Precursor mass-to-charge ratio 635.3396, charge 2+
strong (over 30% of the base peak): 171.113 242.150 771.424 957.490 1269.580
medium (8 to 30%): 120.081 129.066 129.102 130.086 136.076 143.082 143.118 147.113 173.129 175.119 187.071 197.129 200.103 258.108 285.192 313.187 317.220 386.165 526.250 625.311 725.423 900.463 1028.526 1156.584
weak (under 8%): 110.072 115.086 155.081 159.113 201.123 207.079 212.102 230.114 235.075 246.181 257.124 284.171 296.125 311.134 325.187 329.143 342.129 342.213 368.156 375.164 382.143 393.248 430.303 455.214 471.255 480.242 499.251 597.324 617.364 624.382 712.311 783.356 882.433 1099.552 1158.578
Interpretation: IGAAGEPS[+27.9949]ELAVK (85%)
Monoisotopic mass: 1268.6612 Da | Mass error: +2.7 ppm | Intensity explained: 68%
Peak labels: 771.42 -> y(7), 171.11 -> b(2), 242.15 -> b(3), 957.49 -> y(9), 1156.58 -> y(12), 1028.53 -> y(10), 129.10 -> y(1)-H2O, 147.11 -> y(1), 526.25 -> int PS[+27.9949]ELA, 285.19 -> a(4), 200.10 -> int GAA, 129.07 -> int GA, 900.46 -> y(8), 317.22 -> y(3), 187.07 -> int GE, 143.12 -> a(2), 313.19 -> b(4), 258.11 -> int AGE, 143.08 -> int AA, 130.09 -> y(1)-NH3, 115.09 -> int AA-CO, 246.18 -> y(2), 455.21 -> int PS[+27.9949]EL, 1099.55 -> y(11), 430.30 -> y(4), 257.12 -> int GAAG, 329.14 -> int AAGE, 499.25 -> b(6), 471.26 -> a(6), 342.13 -> int EPS[+27.9949]

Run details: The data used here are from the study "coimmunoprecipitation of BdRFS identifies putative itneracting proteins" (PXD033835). Sample species: Brachypodium distachyon. Enzymatic digestion was performed using trypsin. Analysis was carried out on Q Exactive HF. These are deconvoluted peaks, so an ion of higher charge, the precursor included, can appear at its 1+ m/z.